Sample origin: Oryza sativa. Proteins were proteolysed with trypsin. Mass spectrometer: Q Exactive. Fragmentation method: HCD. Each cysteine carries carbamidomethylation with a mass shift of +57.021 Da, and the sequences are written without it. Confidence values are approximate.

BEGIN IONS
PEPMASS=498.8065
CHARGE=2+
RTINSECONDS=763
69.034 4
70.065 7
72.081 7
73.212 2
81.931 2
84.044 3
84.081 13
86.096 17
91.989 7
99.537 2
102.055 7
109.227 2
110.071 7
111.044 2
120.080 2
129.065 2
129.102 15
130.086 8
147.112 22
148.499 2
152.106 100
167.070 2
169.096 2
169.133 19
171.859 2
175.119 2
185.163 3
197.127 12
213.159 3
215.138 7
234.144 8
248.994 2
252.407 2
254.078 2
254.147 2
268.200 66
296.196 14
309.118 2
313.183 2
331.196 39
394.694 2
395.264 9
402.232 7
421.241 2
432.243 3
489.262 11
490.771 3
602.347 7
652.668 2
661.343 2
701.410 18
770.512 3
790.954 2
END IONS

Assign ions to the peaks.
147.11 (y1 +K) | 234.14 (y2 +S) | 331.20 (y3 +P) | 402.23 (y4 +A) | 489.26 (y5 +S) | 602.35 (y6 +I) | 701.41 (y7 +V) | 296.20 (b2 +K[+68.0262]V) | 395.26 (b3 +V) | 129.10 (y1-H2O) | 130.09 (y1-NH3) | 313.18 (y3-H2O) | 169.13 (a1) | 268.20 (a2) | 169.10 (int AP) | 185.16 (int VI-CO) | 213.16 (int VI) | 70.07 (immonium P) | 72.08 (immonium V) | 84.08 (immonium K-NH3) | 86.10 (immonium L/I)

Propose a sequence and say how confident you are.
K[+68.0262]VVISAPSK, confident, 99%

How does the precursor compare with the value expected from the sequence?
The calculated m/z comes out at 498.8080, for an error of -3.1 ppm.

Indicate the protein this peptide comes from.
Glyceraldehyde-3-phosphate dehydrogenase 1, cytosolic (GAPC1, Q0J8A4), residues 120 to 128; it is shared, with other genes numbering 4.

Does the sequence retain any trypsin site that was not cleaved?
None.

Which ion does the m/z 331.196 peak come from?
m/z 331.196 is assigned as y3, that is, the last 3 residues (PSK), charge 1+.